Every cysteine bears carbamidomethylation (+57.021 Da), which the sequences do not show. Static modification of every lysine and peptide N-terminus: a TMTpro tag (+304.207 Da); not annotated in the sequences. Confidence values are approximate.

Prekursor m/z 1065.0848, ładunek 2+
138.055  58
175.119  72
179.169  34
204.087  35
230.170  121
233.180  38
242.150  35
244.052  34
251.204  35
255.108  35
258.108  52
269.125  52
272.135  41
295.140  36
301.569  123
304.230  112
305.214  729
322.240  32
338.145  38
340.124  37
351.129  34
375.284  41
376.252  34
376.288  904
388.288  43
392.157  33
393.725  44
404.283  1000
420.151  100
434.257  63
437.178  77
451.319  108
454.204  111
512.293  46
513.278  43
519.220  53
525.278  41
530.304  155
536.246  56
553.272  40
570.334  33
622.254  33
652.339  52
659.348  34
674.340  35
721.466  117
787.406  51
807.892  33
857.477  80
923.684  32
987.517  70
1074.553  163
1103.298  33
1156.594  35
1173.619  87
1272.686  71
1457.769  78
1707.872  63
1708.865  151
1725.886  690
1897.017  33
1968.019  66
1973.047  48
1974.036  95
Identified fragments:
| m/z | ion |
|---|---|
| 175.119 | y_1 +R |
| 530.304 | y_4 +QLN |
| 659.348 | y_5 +E |
| 787.406 | y_6 +Q |
| 987.517 | y_8 +SL |
| 1074.553 | y_9 +S |
| 1173.619 | y_10 +V |
| 1272.686 | y_11 +V |
| 1457.769 | y_13 +NA |
| 1725.886 | y_16 +PGN |
| 404.283 | b_1 +V |
| 857.477 | b_6 |
| 272.135 | y_2-NH3 |
| 512.293 | y_4-H2O |
| 513.278 | y_4-NH3 |
| 1156.594 | y_10-NH3 |
| 1707.872 | y_16-H2O |
| 1708.865 | y_16-NH3 |
| 376.288 | a_1 |
| 242.150 | LQ internal |
| 258.108 | QE internal |
| 269.125 | PGN internal |
| 454.204 | PGNNA internal |
| 553.272 | PGNNAV internal |
| 305.214 | whole tag |
Best candidate: VPGNNAVVSSLQEQLNR [near certain, 99%]
Mods: only the fixed ones
Chemical formula: C84[13C]7H154N26[15N]2O30
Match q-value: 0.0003
Protein: Rho GTPase activating protein 23 (Arhgap23, F1M2D4)
Organism: Rattus norvegicus

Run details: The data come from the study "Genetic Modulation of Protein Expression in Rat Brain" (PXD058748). The biological material was derived from Rattus norvegicus. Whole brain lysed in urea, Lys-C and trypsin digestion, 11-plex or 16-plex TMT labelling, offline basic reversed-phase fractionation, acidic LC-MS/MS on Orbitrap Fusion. Digestion protease: trypsin. Acquisition: HCD on Orbitrap Fusion.